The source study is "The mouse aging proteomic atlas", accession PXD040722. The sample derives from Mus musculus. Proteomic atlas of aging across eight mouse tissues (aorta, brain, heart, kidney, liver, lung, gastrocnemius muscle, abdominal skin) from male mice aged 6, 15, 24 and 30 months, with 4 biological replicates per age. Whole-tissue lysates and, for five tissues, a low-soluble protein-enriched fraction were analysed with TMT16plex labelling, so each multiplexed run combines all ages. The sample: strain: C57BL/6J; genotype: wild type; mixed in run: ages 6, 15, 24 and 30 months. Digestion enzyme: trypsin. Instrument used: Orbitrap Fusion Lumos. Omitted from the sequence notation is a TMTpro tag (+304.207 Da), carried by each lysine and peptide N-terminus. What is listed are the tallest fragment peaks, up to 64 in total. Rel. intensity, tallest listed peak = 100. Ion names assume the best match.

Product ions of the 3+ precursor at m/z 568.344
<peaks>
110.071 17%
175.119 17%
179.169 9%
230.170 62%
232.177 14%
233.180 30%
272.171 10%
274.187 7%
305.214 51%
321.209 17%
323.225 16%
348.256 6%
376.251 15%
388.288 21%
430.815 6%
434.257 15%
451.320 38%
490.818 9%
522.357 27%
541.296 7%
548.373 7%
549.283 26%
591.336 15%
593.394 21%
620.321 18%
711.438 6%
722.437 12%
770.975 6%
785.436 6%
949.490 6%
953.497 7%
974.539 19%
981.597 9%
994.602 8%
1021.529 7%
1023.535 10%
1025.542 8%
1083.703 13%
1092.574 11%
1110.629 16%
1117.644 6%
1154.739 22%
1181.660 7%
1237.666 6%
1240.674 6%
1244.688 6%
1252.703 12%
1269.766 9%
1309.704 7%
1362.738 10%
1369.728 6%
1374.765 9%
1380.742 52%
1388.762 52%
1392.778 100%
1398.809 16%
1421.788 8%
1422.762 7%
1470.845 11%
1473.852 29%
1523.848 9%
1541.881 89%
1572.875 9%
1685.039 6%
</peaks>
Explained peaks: 305.214 intact tag; 451.320 y1; 522.357 y2; 549.283 b2; 1154.739 y5; 593.394 y3; 1110.629 b4; 434.257 b1; 591.336 b5(2+); 1252.703 b6; 722.437 y4; 1269.766 y6; 1181.660 b5
Peptide: EDKEAAK
Certainty: 99%
Calculated monoisotopic mass: 1702.0083 Da
Share of listed intensity explained: 24%
Cleavages seen: 6 of 6
Protein match: Multiple myeloma tumor-associated protein 2 homolog (Mmtag2, Q99LX5)
Residues: 136-142
Measured neutral mass: 1702.010 Da